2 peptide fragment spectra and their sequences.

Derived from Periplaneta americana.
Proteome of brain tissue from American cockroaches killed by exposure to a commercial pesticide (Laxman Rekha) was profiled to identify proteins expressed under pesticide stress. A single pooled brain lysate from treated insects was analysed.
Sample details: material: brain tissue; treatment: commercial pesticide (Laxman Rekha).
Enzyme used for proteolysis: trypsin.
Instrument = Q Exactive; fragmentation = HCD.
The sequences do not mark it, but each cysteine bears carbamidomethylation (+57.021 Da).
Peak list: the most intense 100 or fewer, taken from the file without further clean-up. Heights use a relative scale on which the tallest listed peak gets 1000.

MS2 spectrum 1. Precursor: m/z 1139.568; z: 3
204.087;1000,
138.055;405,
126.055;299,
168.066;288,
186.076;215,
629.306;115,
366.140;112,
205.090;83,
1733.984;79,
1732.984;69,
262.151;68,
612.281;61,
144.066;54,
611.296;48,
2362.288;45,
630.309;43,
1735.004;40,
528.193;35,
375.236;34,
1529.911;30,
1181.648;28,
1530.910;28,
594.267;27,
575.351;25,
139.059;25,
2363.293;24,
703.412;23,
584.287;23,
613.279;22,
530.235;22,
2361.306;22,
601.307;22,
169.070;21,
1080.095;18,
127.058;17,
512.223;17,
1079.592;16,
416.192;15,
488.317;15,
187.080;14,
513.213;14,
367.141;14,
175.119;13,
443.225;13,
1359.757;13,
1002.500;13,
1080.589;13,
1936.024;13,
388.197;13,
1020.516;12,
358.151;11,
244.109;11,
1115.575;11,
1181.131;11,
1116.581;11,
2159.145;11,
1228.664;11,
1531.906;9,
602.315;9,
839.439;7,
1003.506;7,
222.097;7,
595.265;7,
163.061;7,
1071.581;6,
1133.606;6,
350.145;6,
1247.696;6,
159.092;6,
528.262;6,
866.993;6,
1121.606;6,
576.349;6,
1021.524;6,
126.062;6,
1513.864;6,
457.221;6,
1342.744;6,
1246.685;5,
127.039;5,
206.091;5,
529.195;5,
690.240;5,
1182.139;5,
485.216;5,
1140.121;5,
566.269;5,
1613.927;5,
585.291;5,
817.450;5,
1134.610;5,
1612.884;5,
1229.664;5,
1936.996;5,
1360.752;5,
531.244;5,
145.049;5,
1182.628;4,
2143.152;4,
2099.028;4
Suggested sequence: TAGWNVPLYLLLNQSLISR with an N-glycan of about 1257 Da, composition not settled, taking the precursor as the M+1 isotope peak (90%)
Peak labels:
- 175.12: y1
- 262.15: y2
- 375.24: y3
- 488.32: y4
- 575.35: y5
- 703.41: y6
- 1529.91: y13
- 416.19: b4
- 530.24: b5
- 629.31: b6
- 1002.50: b9
- 1115.58: b10
- 1228.66: b11
- 512.22: b5-H2O
- 513.21: b5-NH3
- 611.30: b6-H2O
- 612.28: b6-NH3
- 388.20: a4
- 601.31: a6
- 138.06: oxonium HexNAc fragment
- 144.07: oxonium HexNAc fragment
- 168.07: oxonium HexNAc-2H2O
- 186.08: oxonium HexNAc-H2O
- 204.09: oxonium HexNAc
- 366.14: oxonium HexHexNAc
- 528.19: oxonium Hex2HexNAc
- 1079.59: Y0^2
- 1181.13: Y1^2
- 2361.31: Y1
- 244.11: internal-GW
- 358.15: internal-GWN
- 443.23: internal-LNQS
- 457.22: internal-GWNV
- 139.06: oxonium HexNAc fragment 13C
- 169.07: oxonium HexNAc-2H2O 13C
- 187.08: oxonium HexNAc-H2O 13C
- 205.09: oxonium HexNAc 13C
- 367.14: oxonium HexHexNAc 13C
- 529.20: oxonium Hex2HexNAc 13C
- 602.32: a6 13C
- 613.28: b6-NH3 13C
- 630.31: b6 13C
- 1003.51: b9 13C
- 1080.10: Y0^2 13C
- 1080.59: Y0^2 13C2
- 1116.58: b10 13C
- 1229.66: b11 13C
- 1530.91: y13 13C
- 1531.91: y13 13C2

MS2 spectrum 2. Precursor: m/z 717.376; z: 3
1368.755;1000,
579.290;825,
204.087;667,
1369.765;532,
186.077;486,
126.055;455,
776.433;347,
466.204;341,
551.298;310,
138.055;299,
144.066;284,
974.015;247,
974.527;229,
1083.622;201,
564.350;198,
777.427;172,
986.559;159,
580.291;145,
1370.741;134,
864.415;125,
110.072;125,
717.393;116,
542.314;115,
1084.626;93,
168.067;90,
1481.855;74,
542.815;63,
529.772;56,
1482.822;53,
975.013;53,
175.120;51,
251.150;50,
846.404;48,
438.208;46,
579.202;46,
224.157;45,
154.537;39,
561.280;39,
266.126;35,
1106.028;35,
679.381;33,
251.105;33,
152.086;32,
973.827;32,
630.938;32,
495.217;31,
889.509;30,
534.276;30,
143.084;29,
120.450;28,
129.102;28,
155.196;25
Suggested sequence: AEGAHLPTSPPIPDYILR with O-linked sugar of composition HexNAc1 (+203.079 Da) (unlocalised) (90%)
Peak labels:
- 175.12: y1
- 564.35: y4
- 679.38: y5
- 776.43: y6
- 889.51: y7
- 986.56: y8
- 1083.62: y9
- 542.31: y9^2
- 1368.76: y12
- 1481.86: y13
- 466.20: b5
- 579.29: b6
- 864.42: b9
- 529.77: b11^2
- 561.28: b6-H2O
- 846.40: b9-H2O
- 438.21: a5
- 551.30: a6
- 138.06: oxonium HexNAc fragment
- 144.07: oxonium HexNAc fragment
- 168.07: oxonium HexNAc-2H2O
- 186.08: oxonium HexNAc-H2O
- 204.09: oxonium HexNAc
- 974.02: Y0^2
- 251.15: internal-HL
- 266.13: internal-GAH
- 110.07: imm. H
- 542.82: y9^2 13C
- 580.29: b6 13C
- 1084.63: y9 13C
- 1369.77: y12 13C